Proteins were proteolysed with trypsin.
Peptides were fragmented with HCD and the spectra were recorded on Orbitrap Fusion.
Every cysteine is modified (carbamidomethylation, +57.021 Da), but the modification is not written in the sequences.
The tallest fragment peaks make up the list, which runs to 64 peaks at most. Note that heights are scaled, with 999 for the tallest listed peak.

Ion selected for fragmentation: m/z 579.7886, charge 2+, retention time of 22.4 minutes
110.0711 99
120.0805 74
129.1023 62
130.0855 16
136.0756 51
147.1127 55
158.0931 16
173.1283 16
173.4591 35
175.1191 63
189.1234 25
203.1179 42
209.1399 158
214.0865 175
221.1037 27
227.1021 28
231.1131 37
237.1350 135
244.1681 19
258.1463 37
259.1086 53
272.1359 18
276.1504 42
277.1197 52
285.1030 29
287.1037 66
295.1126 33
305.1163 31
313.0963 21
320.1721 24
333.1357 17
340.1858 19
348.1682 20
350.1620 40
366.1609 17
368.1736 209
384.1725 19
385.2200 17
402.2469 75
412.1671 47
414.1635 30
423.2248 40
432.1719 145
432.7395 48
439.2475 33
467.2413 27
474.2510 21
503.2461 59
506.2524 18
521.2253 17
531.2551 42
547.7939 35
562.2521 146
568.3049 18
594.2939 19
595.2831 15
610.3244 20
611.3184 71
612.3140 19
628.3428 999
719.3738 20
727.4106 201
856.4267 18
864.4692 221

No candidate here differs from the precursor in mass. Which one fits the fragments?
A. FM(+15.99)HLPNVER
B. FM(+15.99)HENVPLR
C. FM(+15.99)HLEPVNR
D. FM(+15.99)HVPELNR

Option: D; peptide: FM(+15.99)HVPELNR.

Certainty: very high, 99%
Peak identities:
y1: 175.1191
y3: 402.2469
y5: 628.3428
y6: 727.4106
y7: 864.4692
y7^2+: 432.7395
y8^2+: 506.2524
b2: 295.1126
b3: 432.1719
y1-NH3: 158.0931
y2-NH3: 272.1359
y3-NH3: 385.2200
y5-NH3: 611.3184
b2-CH4SO: 231.1131
b3-CH4SO: 368.1736
b3-H2O: 414.1635
b4-CH4SO: 467.2413
prec-CH4SO^2+: 547.7939
internal-HV-CO: 209.1399
internal-PE: 227.1021
internal-HV: 237.1350
internal-M(+15.99)H: 285.1030
internal-PEL: 340.1858
internal-M(+15.99)HV: 384.1725
Imm-H: 110.0711
Imm-F: 120.0805